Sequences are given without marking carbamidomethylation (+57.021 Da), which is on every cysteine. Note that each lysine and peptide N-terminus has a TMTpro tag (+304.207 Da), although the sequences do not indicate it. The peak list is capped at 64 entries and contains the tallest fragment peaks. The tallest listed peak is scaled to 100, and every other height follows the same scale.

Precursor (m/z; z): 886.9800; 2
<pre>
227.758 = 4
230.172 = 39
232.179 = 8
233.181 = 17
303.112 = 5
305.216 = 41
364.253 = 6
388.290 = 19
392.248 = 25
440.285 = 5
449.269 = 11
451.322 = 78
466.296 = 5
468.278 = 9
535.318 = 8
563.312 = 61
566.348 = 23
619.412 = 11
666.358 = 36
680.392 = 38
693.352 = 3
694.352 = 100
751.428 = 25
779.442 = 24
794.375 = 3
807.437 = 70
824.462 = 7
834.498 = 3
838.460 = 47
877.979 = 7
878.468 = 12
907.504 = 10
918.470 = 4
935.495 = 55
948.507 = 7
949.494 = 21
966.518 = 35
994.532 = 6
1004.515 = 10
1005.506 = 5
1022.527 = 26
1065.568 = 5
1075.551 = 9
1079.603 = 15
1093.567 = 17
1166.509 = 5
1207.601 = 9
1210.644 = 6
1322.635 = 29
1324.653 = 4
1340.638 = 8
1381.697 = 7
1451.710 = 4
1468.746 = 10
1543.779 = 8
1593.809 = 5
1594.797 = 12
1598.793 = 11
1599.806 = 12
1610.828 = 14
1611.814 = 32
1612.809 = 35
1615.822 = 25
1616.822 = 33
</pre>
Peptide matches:
* SGNMIQSANDK	99%
Modifications: only the fixed ones; Molecular formula: C61[13C]14H127N17[15N]4O25S; Calculated mass: 1771.9384 Da; Precursor error: +4.0 ppm; Matched intensity: 72%; Backbone bonds with an ion: 10 of 10; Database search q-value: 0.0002; Protein's organism: Homo sapiens; Observed mass: 1771.945 Da
Peak assignments: 694.352 b4; 451.322 y1; 807.437 b5; 563.312 b3; 935.495 b6; 838.460 y5; 305.216 whole tag; 680.392 y3; 666.358 a4; 966.518 y6; 1322.635 b10; 1022.527 b7; 751.428 y4; 392.248 b1; 779.442 a5; 566.348 y2; 949.494 y6-17; 1093.567 b8; 1079.603 y7; 878.468 precursor-17^2+; 449.269 b2; 907.504 a6; 1004.515 b7-18; 1207.601 b9; 1075.551 b8-18; 535.318 a3; 948.507 y6-18; 877.979 precursor-18^2+; 1381.697 y10; 364.253 a1; 994.532 a7; 1210.644 y8; 1005.506 b7-17; 303.112 GNM internal; 1065.568 a8; 918.470 b6-17

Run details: Species sampled: Homo sapiens. Conditions of this sample: material: cells. Protease used: trypsin. The fragmentation method was HCD.